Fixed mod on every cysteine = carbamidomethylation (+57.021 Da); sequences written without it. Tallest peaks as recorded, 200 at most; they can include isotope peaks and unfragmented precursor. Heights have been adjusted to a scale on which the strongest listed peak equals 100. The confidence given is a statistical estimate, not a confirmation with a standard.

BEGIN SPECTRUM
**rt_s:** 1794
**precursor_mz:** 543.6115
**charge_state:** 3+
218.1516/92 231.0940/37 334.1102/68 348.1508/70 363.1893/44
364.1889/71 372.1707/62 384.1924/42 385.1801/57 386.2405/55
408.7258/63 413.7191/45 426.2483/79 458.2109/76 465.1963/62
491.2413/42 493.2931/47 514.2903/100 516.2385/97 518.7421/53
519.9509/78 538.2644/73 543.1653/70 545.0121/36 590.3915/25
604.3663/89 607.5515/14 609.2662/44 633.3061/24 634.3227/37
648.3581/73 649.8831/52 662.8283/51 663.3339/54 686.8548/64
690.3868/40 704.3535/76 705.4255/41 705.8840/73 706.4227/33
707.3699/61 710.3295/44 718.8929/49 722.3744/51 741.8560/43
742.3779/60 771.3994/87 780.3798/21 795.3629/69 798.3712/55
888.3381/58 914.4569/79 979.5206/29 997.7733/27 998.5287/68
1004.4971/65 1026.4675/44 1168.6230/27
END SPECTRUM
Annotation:
| m/z | ion |
|---|---|
| 363.19 | y(3) +TDK |
| 604.37 | y(5) +LK |
| 705.43 | y(6) +T |
| 648.36 | y(11)++ |
| 705.88 | y(12)++ +D |
| 771.40 | y(13)++ +M |
| 334.11 | b(3) +SMD |
| 795.36 | b(7) |
| 741.86 | b(13)++ |
| 408.73 | y(7)-H2O++ |
| 979.52 | y(8)-H2O |
| 465.20 | internal AYET |
| 706.42 | y(6) isotope |
Suggested sequence: SMDKVAYETLKTDK
Confidence: 0.99
Mods: none; Elemental formula: C70H117N17O25S; Precursor error: -0.0 ppm; Order taken from the database: K4-Y7, L10-K11, T12-D13

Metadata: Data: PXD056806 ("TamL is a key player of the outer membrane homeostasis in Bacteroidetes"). The sample was sourced from Flavobacterium johnsoniae. Experimental condition: medium: CYE medium. The proteins had been digested by trypsin. Run on timsTOF Pro.